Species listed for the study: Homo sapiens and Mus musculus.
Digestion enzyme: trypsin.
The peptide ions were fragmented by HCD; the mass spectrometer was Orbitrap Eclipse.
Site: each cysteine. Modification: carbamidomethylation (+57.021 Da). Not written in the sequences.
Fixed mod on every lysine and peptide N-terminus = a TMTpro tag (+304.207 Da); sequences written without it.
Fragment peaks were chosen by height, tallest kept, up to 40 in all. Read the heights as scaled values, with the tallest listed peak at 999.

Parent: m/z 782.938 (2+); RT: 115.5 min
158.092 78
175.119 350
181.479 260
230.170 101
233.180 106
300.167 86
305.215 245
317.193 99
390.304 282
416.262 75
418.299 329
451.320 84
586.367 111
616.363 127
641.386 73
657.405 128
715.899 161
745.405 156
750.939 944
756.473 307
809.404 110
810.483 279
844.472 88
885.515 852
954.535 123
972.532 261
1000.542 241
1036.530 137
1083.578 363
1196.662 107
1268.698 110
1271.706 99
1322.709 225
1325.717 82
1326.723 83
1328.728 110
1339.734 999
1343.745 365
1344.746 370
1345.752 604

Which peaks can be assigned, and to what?
m/z 175.119: y1
m/z 317.193: y3
m/z 416.262: y4
m/z 586.367: y6
m/z 657.405: y7
m/z 756.473: y8
m/z 885.515: y9
m/z 1000.542: y10
m/z 418.299: b1
m/z 809.404: b4
m/z 1036.530: b7
m/z 158.092: y1-NH3
m/z 300.167: y3-NH3
m/z 1083.578: y11-CH4SO
m/z 616.363: b3-CH4SO
m/z 745.405: b4-CH4SO
m/z 844.472: b5-CH4SO
m/z 972.532: b7-CH4SO
m/z 390.304: a1
m/z 750.939: parent-CH4SO++
m/z 305.215: tag ion

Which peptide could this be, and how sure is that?
LM(ox)DEVAGIVAAR
P(correct): 99%

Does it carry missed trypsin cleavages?
Zero missed sites.

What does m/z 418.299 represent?
It is b1 at m/z 418.299: the first residue (L), charge 1+.

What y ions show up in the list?
y1, y3, y4, y6, y7, y8, y9 and y10.